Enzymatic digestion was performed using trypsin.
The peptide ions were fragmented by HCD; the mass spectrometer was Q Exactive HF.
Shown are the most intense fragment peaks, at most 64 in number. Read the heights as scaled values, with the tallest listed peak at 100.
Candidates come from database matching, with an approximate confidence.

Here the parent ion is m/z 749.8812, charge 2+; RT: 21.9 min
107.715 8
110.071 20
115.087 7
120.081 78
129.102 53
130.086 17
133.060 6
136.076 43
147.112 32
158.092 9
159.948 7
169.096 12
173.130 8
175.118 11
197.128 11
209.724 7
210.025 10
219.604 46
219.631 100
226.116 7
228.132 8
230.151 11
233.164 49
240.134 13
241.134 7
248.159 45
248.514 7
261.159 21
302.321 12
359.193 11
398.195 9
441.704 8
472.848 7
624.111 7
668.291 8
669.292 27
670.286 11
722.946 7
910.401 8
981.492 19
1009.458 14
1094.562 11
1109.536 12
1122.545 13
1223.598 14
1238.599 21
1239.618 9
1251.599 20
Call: no confident match
Measured neutral mass: 1497.748 Da